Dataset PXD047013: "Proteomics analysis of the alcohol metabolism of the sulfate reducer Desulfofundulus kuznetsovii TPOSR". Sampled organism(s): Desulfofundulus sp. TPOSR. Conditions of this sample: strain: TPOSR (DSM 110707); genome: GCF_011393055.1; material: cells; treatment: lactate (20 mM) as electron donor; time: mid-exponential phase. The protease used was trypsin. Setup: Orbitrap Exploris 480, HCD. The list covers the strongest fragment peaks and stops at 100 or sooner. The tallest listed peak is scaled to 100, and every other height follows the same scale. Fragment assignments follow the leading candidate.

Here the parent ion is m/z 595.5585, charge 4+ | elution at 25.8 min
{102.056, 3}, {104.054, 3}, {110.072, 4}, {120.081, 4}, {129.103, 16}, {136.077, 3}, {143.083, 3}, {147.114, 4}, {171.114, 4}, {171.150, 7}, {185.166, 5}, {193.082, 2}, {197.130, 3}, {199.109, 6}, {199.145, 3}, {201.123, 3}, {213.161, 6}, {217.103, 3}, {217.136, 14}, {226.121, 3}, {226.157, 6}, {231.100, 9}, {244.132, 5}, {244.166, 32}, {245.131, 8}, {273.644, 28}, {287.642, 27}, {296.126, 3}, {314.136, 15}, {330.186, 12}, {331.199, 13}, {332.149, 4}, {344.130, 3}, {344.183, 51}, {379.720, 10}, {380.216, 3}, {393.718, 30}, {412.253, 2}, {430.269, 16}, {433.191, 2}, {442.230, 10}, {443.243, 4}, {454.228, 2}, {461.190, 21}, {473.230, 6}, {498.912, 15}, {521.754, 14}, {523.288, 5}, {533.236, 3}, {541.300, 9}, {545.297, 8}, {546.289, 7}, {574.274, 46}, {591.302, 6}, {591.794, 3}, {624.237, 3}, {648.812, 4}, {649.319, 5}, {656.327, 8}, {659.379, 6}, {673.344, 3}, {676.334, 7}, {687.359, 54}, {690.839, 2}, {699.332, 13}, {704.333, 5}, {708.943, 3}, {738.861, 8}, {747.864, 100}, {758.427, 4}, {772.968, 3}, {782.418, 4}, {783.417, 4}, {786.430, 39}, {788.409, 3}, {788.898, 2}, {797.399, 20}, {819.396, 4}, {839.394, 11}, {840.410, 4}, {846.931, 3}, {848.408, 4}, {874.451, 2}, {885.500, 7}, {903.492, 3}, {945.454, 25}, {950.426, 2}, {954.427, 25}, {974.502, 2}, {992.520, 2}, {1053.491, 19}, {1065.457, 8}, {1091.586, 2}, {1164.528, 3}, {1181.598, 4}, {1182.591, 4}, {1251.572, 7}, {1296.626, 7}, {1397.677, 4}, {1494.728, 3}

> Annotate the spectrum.
y13 2+ at 747.86, b6 at 687.36, b6 2+ at 344.18, b5 at 574.27, b7 at 786.43, y2 at 244.17, b7 2+ at 393.72, b5 2+ at 287.64, y8 at 954.43, b4 at 461.19, y14 2+ at 797.40, y9 at 1053.49, y1-H2O at 129.10, y4 at 430.27, b3-H2O at 314.14, y13 3+ at 498.91, y3 at 331.20, y12 2+ at 699.33, y7 at 839.39, int(PTDK) at 442.23, int(PTDKV) at 541.30, b4 2+ at 231.10, int(PTDKVD) at 656.33, y13-H2O 2+ at 738.86, y5 at 545.30, int(VV-CO) at 171.15, b8 at 885.50, y6 at 676.33, y11 at 1296.63, y10 2+ at 591.30, int(LV) at 213.16, int(PT) at 199.11, y2-H2O at 226.16, y11 2+ isotope at 649.32, int(LV-CO) at 185.17, int(DK) at 244.13, b3 at 332.15, y12 at 1397.68, y10 at 1181.60, y1 at 147.11, y11 2+ at 648.81, imm. H at 110.07, int(PT-CO) at 171.11, y13 at 1494.73, imm. E at 102.06, int(VV) at 199.15, y15 2+ at 846.93, int(VP) at 197.13, imm. Y at 136.08, imm. M at 104.05, y14-NH3 2+ at 788.90, y4-H2O at 412.25

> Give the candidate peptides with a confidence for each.
* HGHEILVVPTDKVDYMDVSPK: 99%

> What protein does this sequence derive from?
DNA-directed RNA polymerase subunit beta (rpoB, A0A1M6LZP6, Desulfofundulus thermosubterraneus), residues 532 to 552.